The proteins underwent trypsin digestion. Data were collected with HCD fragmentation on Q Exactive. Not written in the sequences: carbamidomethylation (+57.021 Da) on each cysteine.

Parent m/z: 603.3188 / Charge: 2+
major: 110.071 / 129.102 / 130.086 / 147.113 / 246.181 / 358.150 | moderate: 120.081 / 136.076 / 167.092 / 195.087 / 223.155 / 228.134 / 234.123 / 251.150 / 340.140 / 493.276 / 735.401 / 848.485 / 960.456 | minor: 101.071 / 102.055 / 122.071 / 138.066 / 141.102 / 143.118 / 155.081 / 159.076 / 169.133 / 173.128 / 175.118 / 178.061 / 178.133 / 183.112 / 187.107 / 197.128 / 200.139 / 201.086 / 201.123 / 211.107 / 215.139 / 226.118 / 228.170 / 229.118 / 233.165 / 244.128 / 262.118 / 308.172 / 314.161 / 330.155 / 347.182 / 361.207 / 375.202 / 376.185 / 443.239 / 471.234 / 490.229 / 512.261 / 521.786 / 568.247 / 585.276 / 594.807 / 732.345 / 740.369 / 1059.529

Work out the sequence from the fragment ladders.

Charge 2+ and m/z 603.3188 put the neutral mass of the precursor at 1204.623 Da.

Stepping through the y ions from the C-terminus, beginning from water plus a proton (19.018):
y1 147.113: +128.095 = K
y2 246.181: +99.068 = V
y3 361.207: +115.026 = D
y(n) 735.401: +374.194 = a stretch that the mass alone does not identify
y(n) 848.485: +113.084 = L/I
Remaining mass between the last y ion and MH+: 357.15 = a stretch that the mass alone does not identify

Here is the b series, read from the N-terminus and starting from a proton (1.007):
b(n) 358.150: +357.143 = a stretch that the mass alone does not identify
b(n) 471.234: +113.084 = L/I
b(n) 585.276: +114.042 = N
b(n) 732.345: +147.069 = F
b(n) 960.456: +228.111 = maybe D + L/I, or E + V, or M + P; order not shown
b(n) 1059.529: +99.073 = V
What remains between the final b ion and the whole peptide (MH+, less water)? 128.09 = K

Across the two ladders, b 732.345 to the complement of y 361.207: 113.09 = L/I

Putting the steps together: (357.143 Da)LNFLDVK. This is not a full sequence. Read L as L or I.

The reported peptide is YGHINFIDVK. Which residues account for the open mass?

357.143 = YGH (calculated 357.144)
The whole peptide comes to 1204.624 Da, against 1204.623 measured.

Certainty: firm
Fragment assignments:
- y1, 147.11
- y2, 246.18
- y3, 361.21
- y6, 735.40
- y7, 848.49
- y8^2+, 493.28
- y9^2+, 521.79
- b3, 358.15
- b4, 471.23
- b5, 585.28
- b6, 732.35
- b8, 960.46
- b9, 1059.53
- y1-H2O, 129.10
- y1-NH3, 130.09
- y2-H2O, 228.17
- b3-H2O, 340.14
- b5-NH3, 568.25
- a3, 330.16
- a4, 443.24
- p-NH3^2+, 594.81
- GH-CO internal, 167.09
- GH internal, 195.09
- IN-CO internal, 200.14
- ID-CO internal, 201.12
- HI-CO internal, 223.16
- IN internal, 228.13
- ID internal, 229.12
- NF-CO internal, 234.12
- HI internal, 251.15
- NF internal, 262.12
- GHI internal, 308.17
- INF internal, 375.20
- FID internal, 376.19
- NFID internal, 490.23
- HINF internal, 512.26
- imm. H, 110.07
- imm. F, 120.08
- imm. Y, 136.08